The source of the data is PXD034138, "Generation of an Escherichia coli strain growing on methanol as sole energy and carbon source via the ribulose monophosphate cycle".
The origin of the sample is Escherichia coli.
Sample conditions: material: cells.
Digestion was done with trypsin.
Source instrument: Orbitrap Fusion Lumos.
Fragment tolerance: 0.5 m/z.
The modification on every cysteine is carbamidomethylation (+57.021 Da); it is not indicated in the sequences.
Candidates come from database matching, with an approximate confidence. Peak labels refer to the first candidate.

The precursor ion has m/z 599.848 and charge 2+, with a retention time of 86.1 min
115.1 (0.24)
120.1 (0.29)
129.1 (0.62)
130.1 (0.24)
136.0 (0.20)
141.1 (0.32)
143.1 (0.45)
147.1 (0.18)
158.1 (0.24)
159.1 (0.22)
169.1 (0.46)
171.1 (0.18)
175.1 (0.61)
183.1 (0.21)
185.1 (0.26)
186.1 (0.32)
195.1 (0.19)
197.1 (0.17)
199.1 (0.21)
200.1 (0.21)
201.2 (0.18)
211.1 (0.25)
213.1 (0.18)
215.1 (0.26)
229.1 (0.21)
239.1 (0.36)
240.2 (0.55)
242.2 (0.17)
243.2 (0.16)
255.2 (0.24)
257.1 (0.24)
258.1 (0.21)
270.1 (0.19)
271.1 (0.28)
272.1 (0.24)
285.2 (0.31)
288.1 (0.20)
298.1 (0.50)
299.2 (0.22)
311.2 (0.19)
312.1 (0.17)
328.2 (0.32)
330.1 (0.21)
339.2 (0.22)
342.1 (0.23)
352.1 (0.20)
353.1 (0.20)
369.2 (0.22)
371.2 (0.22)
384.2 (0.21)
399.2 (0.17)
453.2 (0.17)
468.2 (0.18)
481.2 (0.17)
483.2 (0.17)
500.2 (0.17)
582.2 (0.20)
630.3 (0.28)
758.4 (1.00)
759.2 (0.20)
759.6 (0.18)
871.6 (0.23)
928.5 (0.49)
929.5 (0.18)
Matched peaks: a2 at 115.1 | b2 at 143.1 | y1-17 at 158.1 | y1 at 175.1 | y2-17 at 229.1 | b3 at 271.1 | b4 at 328.2 | y3-17 at 330.1 | y6 at 630.3 | y8 at 758.4 | y8 isotope at 759.2 | y9 at 871.6 | y10 at 928.5 | y10 isotope at 929.5
Shortlist:
#1 AAQGIGAGLLTAR (0.99)
Share of listed intensity explained: 29%; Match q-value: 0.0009; Taxon: Escherichia coli; Observed mass: 1197.681 Da; Order not fixed by the main ion series: G6-A7, G8-A12